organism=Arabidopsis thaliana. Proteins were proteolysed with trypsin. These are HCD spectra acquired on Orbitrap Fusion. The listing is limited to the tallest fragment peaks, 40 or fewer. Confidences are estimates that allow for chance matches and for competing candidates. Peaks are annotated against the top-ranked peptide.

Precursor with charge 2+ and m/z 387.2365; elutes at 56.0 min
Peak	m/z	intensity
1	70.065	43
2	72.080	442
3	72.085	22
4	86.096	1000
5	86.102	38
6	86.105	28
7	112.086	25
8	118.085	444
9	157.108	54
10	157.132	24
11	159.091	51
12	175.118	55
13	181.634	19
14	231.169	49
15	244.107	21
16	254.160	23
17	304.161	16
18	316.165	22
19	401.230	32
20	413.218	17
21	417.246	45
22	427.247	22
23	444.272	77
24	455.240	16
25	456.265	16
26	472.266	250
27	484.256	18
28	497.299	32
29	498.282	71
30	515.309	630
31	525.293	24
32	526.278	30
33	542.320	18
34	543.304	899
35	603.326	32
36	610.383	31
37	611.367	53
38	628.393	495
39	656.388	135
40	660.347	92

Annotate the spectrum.
118.085 is y1 +V | 231.169 is y2 +I | 254.160 is b2 +RP | 401.230 is b3 +F | 472.266 is b4 +A | 543.304 is b5 +A | 656.388 is b6 +I | 455.240 is b4-NH3 | 525.293 is b5-H2O | 526.278 is b5-NH3 | 444.272 is a4 | 515.309 is a5 | 628.393 is a6 | 316.165 is internal PFA | 70.065 is immonium P | 72.080 is immonium V | 86.096 is immonium L/I | 112.086 is immonium R-NH3

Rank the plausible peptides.
RPFAAIV (secure, 98%)

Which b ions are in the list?
b2, b3, b4, b5 and b6.

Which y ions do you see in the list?
y1 and y2.

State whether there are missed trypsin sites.
Zero missed sites.

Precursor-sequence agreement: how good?
The m/z should be 387.2371 in theory, so the error is -1.4 ppm.